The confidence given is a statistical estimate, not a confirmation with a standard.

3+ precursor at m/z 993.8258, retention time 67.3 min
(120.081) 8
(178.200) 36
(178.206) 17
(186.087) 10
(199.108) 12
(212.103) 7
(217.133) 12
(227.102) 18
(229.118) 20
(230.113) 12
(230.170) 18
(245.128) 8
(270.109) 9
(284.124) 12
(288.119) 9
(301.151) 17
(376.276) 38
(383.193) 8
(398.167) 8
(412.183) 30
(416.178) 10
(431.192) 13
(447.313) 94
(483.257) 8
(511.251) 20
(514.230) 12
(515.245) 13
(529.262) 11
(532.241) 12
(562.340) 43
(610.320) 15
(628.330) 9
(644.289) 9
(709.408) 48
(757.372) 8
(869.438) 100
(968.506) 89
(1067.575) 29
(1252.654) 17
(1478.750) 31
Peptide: IDATQVEVNPFGETPEGQVVC(cam)FDAK(tmt)
Probability correct: 0.99
Mods: carbamidomethylation on C21 and a TMT 6/10/11-plex tag on K25 | Formula: C128[13C]4H204N31[15N]O44S | Calculated mass: 2978.4534 Da | Error: +0.7 ppm | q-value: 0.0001 | Protein: Succinate--CoA ligase [GDP-forming] subunit beta, mitochondrial (Suclg2, Q9Z2I8) | Organism: Mus musculus | Precursor neutral mass: 2978.456 Da | Order not shown by the fragments: I1-D2, A3-Q5, V8-T14, P15-E16, G17-Q18
Labelled peaks:
- 376.276: y1
- 447.313: y2
- 562.340: y3
- 709.408: y4
- 869.438: y5
- 968.506: y6
- 1067.575: y7
- 1252.654: y9
- 1478.750: y11
- 229.118: b2
- 529.262: b5
- 628.330: b6
- 757.372: b7
- 383.193: b4-H2O
- 511.251: b5-H2O
- 610.320: b6-H2O
- 186.087: int. GQ
- 199.108: int. TP
- 212.103: int. NP
- 217.133: int. PF-CO
- 227.102: int. PE
- 230.113: int. TQ
- 245.128: int. PF
- 270.109: int. DAT-H2O
- 284.124: int. PEG
- 288.119: int. DAT
- 301.151: int. ATQ
- 412.183: int. PEGQ
- 416.178: int. DATQ
- 431.192: int. PFGE
- 532.241: int. PFGET
- 120.081: imm. F
- 230.170: cleaved tag

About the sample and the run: In terms of species, the sample is from Mus musculus. The sample: run type: fraction series; material: liver; genotype: Hlcs floxed; time: 24 h fasted; tmt mix: eGFP-injected control and iCre-injected Hlcs liver knockout; fraction: 19. The peptides come from proteins digested with trypsin. The peptide ions were fragmented by HCD; the mass spectrometer was Orbitrap Fusion Lumos.